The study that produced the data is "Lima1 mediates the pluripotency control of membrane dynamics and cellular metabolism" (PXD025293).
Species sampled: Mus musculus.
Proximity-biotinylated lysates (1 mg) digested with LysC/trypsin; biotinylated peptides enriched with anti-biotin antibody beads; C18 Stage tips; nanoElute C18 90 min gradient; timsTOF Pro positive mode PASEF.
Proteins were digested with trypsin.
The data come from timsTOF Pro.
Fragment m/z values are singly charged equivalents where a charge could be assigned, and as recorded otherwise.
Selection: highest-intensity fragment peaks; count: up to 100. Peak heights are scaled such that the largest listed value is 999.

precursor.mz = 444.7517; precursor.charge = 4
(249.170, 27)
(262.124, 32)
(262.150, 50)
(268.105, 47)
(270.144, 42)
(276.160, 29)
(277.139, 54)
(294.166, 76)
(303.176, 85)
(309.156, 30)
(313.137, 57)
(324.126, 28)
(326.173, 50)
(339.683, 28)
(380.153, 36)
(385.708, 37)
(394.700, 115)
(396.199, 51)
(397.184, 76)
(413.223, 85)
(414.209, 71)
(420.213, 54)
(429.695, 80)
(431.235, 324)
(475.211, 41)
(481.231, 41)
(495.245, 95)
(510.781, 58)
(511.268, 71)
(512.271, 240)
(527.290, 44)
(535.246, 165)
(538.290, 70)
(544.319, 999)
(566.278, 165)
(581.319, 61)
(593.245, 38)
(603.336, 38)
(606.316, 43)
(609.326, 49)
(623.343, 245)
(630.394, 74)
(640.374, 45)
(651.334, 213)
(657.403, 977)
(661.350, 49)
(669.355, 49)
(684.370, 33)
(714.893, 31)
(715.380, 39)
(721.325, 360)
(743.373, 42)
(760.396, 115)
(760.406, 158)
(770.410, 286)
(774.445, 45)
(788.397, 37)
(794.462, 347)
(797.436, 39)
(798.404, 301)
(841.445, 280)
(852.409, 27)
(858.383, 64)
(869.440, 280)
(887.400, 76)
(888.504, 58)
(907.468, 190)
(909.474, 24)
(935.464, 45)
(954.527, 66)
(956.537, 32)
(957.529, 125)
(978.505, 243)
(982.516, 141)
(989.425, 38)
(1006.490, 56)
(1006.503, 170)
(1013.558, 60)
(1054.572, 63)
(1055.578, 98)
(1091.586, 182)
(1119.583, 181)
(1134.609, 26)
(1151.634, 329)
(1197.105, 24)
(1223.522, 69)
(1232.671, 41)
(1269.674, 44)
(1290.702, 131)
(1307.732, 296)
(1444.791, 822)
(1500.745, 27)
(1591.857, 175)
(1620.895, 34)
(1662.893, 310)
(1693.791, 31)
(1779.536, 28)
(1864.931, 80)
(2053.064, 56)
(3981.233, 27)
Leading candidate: LAFHRPPYHLLQQR, probability 0.99
Calculated mass: 1774.9743 Da | Mass error: +1.9 ppm | Intensity explained: 51% | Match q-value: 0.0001 | Precursor neutral mass: 1774.978 Da
Interpreted peaks: internal HR at 294.166, y2 at 303.176, y3-H2O at 413.223, y3-NH3 at 414.209, y3 at 431.235, internal PYHL at 511.268, internal AFHR at 512.271, y4-NH3 at 527.290, internal FHRP at 538.290, y4 at 544.319, y5-NH3 at 640.374, y5 at 657.403, y6 at 794.462, a8 at 954.527, y7 at 957.529, b8 at 982.516, y8 at 1054.572, a9 at 1091.586, b9 at 1119.583, y9-NH3 at 1134.609, y9 at 1151.634, b10 at 1232.671, y10-NH3 at 1290.702, y10 at 1307.732, y11 at 1444.791, y12 at 1591.857, y13 at 1662.893